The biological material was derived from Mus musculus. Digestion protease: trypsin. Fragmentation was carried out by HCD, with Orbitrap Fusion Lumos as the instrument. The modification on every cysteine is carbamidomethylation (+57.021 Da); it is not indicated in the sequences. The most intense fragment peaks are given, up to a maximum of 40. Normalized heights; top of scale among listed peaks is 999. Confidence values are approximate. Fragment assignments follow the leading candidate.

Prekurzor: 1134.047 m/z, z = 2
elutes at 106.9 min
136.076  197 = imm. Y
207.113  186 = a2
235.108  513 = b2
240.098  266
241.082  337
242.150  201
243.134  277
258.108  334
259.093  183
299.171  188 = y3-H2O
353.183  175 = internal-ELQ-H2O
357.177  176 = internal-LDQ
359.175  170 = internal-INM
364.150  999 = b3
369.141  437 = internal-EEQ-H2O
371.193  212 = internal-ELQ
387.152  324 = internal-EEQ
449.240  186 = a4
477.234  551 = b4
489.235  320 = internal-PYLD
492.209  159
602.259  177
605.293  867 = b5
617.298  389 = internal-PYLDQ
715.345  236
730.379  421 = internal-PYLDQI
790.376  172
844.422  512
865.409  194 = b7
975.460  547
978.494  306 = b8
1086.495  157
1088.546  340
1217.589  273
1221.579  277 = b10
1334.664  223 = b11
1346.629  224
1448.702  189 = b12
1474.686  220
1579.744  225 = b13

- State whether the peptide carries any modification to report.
  No, there is none to report.

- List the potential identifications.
  YAELQPYLDQINMIEEQVA, secure, 99%

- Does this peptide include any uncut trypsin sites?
  No, none.

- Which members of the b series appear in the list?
  b2, b3, b4, b5, b7, b8, b10, b11, b12 and b13.

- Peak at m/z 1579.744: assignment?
  Identity of m/z 1579.744: b13 - the first 13 residues (YAELQPYLDQINM), charge 1+.

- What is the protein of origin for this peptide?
  Biogenesis of lysosome-related organelles complex 1 subunit 2 (Bloc1s2, Q9CWG9), residues 99 to 117.